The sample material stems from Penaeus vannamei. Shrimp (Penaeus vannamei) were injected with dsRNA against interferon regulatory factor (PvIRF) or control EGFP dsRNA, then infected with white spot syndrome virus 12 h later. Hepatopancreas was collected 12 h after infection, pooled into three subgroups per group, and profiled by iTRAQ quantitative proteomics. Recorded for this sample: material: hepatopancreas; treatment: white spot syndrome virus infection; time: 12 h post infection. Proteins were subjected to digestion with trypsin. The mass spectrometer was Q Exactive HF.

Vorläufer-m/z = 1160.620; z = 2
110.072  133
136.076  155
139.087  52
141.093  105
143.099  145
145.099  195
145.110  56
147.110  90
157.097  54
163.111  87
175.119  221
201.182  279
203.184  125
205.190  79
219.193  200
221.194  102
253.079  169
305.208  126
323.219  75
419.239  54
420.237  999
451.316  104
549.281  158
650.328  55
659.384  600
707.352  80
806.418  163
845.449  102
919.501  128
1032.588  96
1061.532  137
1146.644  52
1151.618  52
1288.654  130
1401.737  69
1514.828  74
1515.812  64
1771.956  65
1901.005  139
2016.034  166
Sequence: [+304.2054]-N[+0.9840]ETGVLINISEADGSNLIR, 99%
PTMs: an iTRAQ 8-plex tag on the N-terminus and deamidation on N1
Calculated monoisotopic mass: 2319.2225 Da
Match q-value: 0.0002
Fragment assignments: y1 at 175.119 | y6 at 659.384 | y8 at 845.449 | y10 at 1061.532 | y12 at 1288.654 | y13 at 1401.737 | y14 at 1514.828 | y17 at 1771.956 | y18 at 1901.005 | b1 at 420.237 | b2 at 549.281 | b3 at 650.328 | b4 at 707.352 | b5 at 806.418 | b6 at 919.501 | b7 at 1032.588 | b8 at 1146.644 | b17-NH3 at 2016.034 | p-H2O^2+ at 1151.618 | GV internal at 157.097